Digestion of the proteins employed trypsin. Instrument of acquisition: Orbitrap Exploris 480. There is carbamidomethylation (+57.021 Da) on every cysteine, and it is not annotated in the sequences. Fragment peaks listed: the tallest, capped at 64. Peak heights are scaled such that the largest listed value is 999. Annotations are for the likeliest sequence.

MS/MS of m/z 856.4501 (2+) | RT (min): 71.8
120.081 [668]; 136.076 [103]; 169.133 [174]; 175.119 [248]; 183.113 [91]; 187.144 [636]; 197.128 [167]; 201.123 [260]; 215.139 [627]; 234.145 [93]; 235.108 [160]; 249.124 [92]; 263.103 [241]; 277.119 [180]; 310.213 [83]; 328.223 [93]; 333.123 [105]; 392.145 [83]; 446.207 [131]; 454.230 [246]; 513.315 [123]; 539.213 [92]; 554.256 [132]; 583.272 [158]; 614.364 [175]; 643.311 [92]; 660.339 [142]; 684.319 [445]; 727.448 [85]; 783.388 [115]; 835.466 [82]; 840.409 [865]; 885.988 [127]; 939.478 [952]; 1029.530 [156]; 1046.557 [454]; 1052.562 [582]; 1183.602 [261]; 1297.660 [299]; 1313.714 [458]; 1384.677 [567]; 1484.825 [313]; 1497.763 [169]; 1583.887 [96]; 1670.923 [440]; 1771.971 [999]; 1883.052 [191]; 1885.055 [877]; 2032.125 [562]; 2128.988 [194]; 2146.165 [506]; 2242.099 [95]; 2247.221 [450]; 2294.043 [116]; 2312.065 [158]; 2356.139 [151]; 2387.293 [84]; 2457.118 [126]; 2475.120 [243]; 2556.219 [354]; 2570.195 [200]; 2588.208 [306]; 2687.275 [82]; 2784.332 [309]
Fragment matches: [(234.145, "y2 +SK"), (454.230, "y4 +GY"), (583.272, "y5 +E"), (684.319, "y6 +T"), (783.388, "y7 +V"), (840.409, "y8 +G"), (939.478, "y9 +V"), (1052.562, "y10 +I"), (1183.602, "y11 +M"), (1384.677, "y13 +SN"), (1497.763, "y14 +I"), (215.139, "b2 +TL"), (328.223, "b3 +I"), (660.339, "b6 +SNM"), (197.128, "b2-H2O"), (310.213, "b3-H2O"), (643.311, "b6-NH3"), (187.144, "a2"), (333.123, "int(SNM)"), (446.207, "int(ISNM)"), (136.076, "Y immonium")]
Candidate peptides: {"TLISNMIVGVTEGYSK": 0.99}
Elemental formula: C75H126N18O25S; Explained intensity: 37%; Bonds covered: 11 of 15; Measured neutral mass: 1710.886 Da